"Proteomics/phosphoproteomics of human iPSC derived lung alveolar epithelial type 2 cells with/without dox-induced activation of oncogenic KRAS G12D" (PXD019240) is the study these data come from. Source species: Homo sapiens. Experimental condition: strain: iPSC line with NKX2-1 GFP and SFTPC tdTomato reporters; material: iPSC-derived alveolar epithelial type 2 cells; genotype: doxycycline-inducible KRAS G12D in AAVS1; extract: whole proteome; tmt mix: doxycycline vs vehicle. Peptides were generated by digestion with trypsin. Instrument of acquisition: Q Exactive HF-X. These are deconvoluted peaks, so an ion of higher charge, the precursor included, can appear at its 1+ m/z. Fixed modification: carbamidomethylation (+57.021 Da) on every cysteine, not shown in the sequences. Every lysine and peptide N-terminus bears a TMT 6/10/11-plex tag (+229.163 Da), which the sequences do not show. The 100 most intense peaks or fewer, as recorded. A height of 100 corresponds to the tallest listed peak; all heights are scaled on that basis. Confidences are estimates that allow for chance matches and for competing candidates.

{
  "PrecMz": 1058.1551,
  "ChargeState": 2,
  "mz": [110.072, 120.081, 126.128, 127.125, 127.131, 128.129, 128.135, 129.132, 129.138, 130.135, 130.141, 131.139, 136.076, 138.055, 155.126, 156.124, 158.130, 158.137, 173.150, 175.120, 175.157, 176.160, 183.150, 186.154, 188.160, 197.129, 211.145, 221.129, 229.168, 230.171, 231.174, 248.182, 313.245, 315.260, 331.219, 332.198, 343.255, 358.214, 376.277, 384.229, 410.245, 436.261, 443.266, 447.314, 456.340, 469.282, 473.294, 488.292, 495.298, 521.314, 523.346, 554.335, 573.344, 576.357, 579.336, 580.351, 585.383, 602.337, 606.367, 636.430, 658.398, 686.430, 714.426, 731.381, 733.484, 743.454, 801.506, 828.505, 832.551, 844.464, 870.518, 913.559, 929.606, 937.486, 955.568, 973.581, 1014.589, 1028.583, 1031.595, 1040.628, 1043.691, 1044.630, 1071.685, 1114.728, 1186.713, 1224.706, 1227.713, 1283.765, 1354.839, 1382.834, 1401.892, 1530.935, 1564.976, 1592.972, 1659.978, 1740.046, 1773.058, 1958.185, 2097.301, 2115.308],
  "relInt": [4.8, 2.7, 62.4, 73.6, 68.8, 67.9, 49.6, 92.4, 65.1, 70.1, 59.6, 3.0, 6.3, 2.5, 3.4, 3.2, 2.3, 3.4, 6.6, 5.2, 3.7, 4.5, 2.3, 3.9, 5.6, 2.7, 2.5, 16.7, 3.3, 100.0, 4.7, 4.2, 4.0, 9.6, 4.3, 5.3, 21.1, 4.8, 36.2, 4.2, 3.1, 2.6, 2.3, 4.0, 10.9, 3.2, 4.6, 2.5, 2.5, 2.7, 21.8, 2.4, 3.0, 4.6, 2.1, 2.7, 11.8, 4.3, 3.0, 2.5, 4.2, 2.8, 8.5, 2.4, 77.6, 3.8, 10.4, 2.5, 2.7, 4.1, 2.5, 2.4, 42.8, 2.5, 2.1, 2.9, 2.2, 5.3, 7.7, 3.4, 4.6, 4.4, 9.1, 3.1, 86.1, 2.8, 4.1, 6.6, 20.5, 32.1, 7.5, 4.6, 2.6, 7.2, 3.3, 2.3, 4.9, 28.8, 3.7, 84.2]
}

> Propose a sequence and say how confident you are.
  LLEEKDPVPLFK [99%]

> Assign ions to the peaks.
120.081 immonium F | 126.128 tag reporter | 127.125 tag reporter | 127.131 tag reporter | 128.129 tag reporter | 128.135 tag reporter | 129.132 tag reporter | 129.138 tag reporter | 130.135 tag reporter | 130.141 tag reporter | 131.139 tag reporter | 183.150 internal-PL-CO | 197.129 internal-PV | 211.145 internal-PL | 230.171 cleaved tag | 231.174 cleaved tag M+1 | 315.260 a1 | 343.255 b1 | 358.214 internal-PLF | 376.277 y1 | 456.340 b2 | 473.294 internal-KD | 523.346 y2 | 554.335 internal-PVPLF | 585.383 b3 | 602.337 internal-EKD | 636.430 y3 | 686.430 a4 | 714.426 b4 | 731.381 internal-EEKD | 733.484 y4 | 832.551 y5 | 870.518 b11^2 | 929.606 y6 | 1043.691 a5 | 1044.630 y7 | 1071.685 b5 | 1186.713 b6 | 1283.765 b7 | 1354.839 a8 | 1382.834 b8 | 1401.892 y8 | 1530.935 y9 | 1564.976 a10 | 1592.972 b10 | 1659.978 y10 | 1740.046 b11 | 1773.058 y11 | 2115.308 p

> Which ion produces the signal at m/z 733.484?
The peak at m/z 733.484 comes from y4, that is, the last 4 residues (PLFK), charge 1+.